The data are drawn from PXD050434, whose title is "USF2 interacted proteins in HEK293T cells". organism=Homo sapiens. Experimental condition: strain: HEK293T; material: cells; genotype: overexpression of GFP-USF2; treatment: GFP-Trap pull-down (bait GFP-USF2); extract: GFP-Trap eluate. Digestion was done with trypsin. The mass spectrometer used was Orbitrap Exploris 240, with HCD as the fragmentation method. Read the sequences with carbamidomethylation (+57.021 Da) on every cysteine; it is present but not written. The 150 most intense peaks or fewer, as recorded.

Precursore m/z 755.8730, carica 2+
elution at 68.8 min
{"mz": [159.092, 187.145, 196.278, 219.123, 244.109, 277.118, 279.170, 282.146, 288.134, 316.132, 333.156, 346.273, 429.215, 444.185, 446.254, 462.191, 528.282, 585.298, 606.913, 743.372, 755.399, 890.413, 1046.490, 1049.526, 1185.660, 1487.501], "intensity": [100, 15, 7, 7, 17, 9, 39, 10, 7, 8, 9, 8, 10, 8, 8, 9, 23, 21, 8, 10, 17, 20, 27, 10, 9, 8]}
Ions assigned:
159.092	immonium W
244.109	internal GW
277.118	internal FE
279.170	y2
282.146	internal PPS
316.132	b3-NH3
333.156	b3
429.215	internal PPSF
444.185	b4-H2O
462.191	b4
528.282	internal PPSFV
585.298	internal PPSFVG
890.413	b8
1046.490	b10
1049.526	y9
Likeliest peptide: QGFEPPSFVGWFL, 85%
Intensity explained: 75%; Bonds covered: 5 of 12; Peptide ends: one end was not made by the enzyme; Order not shown by the fragments: Q1-F3, P5-F8, V9-G10, F12-L13